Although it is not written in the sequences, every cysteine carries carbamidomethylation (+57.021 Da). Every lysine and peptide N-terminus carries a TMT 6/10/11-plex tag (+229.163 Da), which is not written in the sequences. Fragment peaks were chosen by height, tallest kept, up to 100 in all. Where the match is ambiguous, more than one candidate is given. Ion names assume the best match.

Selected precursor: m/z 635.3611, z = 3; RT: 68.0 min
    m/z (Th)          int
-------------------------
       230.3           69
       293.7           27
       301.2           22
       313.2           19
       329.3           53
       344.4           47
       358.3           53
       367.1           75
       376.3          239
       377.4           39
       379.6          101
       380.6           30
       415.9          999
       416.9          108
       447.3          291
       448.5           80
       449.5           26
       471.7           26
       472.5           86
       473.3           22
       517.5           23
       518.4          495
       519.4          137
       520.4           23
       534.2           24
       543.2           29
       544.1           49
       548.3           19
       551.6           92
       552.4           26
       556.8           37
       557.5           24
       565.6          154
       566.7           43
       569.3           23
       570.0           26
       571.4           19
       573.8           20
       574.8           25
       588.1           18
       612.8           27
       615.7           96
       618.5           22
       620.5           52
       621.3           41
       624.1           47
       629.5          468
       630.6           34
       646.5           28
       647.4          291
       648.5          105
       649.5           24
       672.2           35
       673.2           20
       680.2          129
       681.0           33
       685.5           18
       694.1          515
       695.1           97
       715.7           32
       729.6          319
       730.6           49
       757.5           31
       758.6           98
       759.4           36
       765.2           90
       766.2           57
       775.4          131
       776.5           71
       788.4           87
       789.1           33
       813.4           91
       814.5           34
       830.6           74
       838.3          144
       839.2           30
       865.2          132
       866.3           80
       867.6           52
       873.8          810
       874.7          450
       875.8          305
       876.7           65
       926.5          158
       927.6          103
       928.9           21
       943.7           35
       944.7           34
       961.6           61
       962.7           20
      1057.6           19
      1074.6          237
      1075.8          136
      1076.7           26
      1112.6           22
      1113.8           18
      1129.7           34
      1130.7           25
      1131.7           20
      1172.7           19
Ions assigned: 415.9 [b5^2], 694.1 [b9^2], 518.4 [y3], 729.6 [b10^2], 447.3 [y2], 647.4 [y4], 376.3 [y1], 1074.6 [y7], 565.6 [b7^2], 519.4 [y3+i], 1075.8 [y7+i], 775.4 [y5], 648.5 [y4+i], 813.4 [b5-17], 765.2 [b11^2], 788.4 [y11^2], 472.5 [b6^2 or y6-18^2], 448.5 [y2+i], 776.5 [y5+i], 961.6 [y6], 329.3 [b1], 377.4 [y1+i], 814.5 [b5-17+i], 1129.7 [b7], 757.5 [y5-18], 1130.7 [b7+i], 1112.6 [b7-17], 301.2 [a1], 962.7 [y6+i], 1113.8 [b7-17+i]
Match: VTREDLWQEAAK, 0.99
Modified residues: only the fixed ones
Monoisotopic mass: 1903.0569 Da
Explained intensity: 49%
Bond coverage: 8 of 11
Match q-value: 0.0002
Stretches of unproven order: T2-D5

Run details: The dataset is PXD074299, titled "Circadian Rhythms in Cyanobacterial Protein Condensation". The analysed material came from Synechococcus elongatus PCC 7942 = FACHB-805. Sample details: strain: PCC 7942; time: dawn; extract: soluble supernatant fraction. The digest was prepared with trypsin. Acquired on Orbitrap Fusion Lumos with CID. Expect fragment mass errors of up to 0.5 m/z.